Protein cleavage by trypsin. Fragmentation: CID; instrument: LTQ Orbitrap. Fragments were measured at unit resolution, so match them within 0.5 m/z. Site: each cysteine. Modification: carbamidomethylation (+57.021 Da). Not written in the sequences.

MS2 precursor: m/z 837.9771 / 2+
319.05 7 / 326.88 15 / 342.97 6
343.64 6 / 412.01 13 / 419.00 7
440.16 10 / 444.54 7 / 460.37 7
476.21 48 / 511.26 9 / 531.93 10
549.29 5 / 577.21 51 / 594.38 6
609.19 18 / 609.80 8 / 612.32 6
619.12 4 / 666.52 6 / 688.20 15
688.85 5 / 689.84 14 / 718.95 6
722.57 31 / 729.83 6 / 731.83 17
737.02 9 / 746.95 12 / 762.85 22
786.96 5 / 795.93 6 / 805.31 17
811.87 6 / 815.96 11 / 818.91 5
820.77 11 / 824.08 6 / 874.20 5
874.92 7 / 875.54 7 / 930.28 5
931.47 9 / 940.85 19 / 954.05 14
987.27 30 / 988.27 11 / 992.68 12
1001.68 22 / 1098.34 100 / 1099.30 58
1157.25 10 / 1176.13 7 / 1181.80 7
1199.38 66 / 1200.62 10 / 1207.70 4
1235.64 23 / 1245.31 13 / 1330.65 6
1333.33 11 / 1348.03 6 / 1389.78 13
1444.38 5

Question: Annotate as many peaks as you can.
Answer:
b3	326.88
b4	440.16
y4	476.21
a5	549.29
b5	577.21
y11-H2O++	609.19
y6	688.20
b13++	722.57
y13++	731.83
b8	874.20
b9	987.27
b9 iso1	988.27
y10	1098.34
y10 iso1	1099.30
b11	1199.38
y11	1235.64
y12-H2O	1330.65

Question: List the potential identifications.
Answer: {"IVNIHPSLLPDFPGR": "secure"}

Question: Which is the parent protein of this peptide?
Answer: Phosphoribosylglycinamide formyltransferase (purN, A0A2T5IIH3), residues 104 to 118.

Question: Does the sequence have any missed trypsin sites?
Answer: It has none.

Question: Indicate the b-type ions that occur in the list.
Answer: b3, b4, b5, b8, b9, b11 and b13.

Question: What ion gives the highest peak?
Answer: m/z 1098.34: y10, the last 10 residues (PSLLPDFPGR), charge 1+.